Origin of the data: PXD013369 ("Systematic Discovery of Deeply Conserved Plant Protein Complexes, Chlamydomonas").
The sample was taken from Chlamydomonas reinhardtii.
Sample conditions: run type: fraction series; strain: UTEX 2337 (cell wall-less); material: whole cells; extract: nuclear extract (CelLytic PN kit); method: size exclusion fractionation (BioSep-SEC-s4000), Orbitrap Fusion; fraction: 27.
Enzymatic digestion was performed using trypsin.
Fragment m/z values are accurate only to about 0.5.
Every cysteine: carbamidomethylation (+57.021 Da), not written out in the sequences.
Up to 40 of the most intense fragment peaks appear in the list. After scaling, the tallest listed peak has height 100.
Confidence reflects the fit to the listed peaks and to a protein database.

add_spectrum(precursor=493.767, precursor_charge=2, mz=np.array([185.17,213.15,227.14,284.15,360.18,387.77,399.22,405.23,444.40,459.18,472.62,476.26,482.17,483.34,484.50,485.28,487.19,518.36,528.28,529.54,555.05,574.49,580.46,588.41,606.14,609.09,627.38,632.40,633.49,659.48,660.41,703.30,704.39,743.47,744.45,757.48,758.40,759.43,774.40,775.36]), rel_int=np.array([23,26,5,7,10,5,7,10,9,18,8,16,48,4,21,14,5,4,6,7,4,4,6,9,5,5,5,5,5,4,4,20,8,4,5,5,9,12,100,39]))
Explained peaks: 360.18 [y3] | 459.18 [y4] | 588.41 [y5] | 703.30 [y6] | 774.40 [y7] | 387.77 [y7++] | 444.40 [y8++] | 213.15 [b2] | 284.15 [b3] | 399.22 [b4] | 528.28 [b5] | 627.38 [b6] | 185.17 [a2] | 704.39 [y6 isotope] | 775.36 [y7 isotope]
Candidates:
#1 VLADEVNAR (confidence 99%)
Matched intensity: 57% | Bonds covered: 6 of 8 | Taxon: Chlamydomonas reinhardtii